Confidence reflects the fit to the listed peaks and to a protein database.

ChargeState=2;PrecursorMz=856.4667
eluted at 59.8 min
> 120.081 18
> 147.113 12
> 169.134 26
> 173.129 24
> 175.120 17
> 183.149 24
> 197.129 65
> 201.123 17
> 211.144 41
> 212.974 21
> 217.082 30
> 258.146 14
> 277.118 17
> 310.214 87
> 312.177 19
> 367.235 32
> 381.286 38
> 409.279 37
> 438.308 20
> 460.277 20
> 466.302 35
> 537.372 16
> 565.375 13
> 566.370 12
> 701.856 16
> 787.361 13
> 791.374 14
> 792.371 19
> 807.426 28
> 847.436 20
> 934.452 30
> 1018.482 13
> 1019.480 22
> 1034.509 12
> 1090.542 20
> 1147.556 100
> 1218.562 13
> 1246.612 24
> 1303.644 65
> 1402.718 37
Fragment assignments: 147.113 -> y1; 460.277 -> y4; 934.452 -> y9; 1090.542 -> y11; 1147.556 -> y12; 1246.612 -> y13; 1303.644 -> y14; 1402.718 -> y15; 701.856 -> y15++; 197.129 -> b2; 310.214 -> b3; 409.279 -> b4; 466.302 -> b5; 565.375 -> b6; 258.146 -> y2-H2O; 169.134 -> a2; 381.286 -> a4; 438.308 -> a5; 537.372 -> a6; 183.149 -> int PI-CO; 211.144 -> int PI; 367.235 -> int PIVG
Candidate sequences:
1. VPIVGVGGVSSGQDALEK [high, 99%]
Modifications: none; Mass error: +2.1 ppm; Explained intensity: 70%; Backbone bonds with an ion: 9 of 17; Species: Bos taurus; Precursor neutral mass: 1710.919 Da

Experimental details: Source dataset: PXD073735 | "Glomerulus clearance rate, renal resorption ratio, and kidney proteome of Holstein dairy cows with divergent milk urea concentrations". The origin of the sample is Bos taurus. Sample details: strain: German Holstein; material: kidney cortex and medulla; medium: total mixed ration, 15% crude protein. Digestion enzyme: trypsin. Spectrometer: Q Exactive HF.